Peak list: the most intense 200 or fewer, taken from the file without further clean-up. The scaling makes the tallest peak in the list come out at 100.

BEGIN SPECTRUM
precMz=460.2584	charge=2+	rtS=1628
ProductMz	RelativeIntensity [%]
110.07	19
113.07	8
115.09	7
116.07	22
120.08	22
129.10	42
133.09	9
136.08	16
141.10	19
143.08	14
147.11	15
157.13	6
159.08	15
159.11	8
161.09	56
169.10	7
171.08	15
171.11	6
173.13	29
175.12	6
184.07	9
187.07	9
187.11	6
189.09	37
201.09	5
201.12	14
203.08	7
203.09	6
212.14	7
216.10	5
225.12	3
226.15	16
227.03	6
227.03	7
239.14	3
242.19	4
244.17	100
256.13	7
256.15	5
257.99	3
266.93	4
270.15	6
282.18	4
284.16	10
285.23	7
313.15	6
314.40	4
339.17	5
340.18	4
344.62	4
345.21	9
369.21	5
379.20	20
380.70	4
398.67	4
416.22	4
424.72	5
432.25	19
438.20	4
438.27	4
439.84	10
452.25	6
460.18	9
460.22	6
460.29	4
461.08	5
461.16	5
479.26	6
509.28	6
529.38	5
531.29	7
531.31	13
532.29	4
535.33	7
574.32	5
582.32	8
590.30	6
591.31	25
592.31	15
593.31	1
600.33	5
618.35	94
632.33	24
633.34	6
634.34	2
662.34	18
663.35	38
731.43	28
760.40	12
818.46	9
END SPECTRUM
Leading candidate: TSLSVSTPK 99%
Monoisotopic mass: 918.5022 Da
Mass error: +0.0 ppm
Bond coverage: 8 of 8
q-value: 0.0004
Protein: SCY1-like protein 2 (SCYL2, Q6P3W7)
Protein's organism: Homo sapiens
Measured neutral mass: 918.502 Da
Order not shown by the fragments: none
Assignments: y1-H2O at 129.10, y1 at 147.11, a2 at 161.09, b2-H2O at 171.08, b2 at 189.09, y2-H2O at 226.15, y2 at 244.17, b3-H2O at 284.16, y3 at 345.21, y4 at 432.25, y5 at 531.31, y6-H2O at 600.33, y6 at 618.35, y7 at 731.43, y8 at 818.46

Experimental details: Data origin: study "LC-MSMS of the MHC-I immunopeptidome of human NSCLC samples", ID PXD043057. Material from Homo sapiens was analysed. No protease was used to prepare these peptides. Acquisition instrument: orbitrap.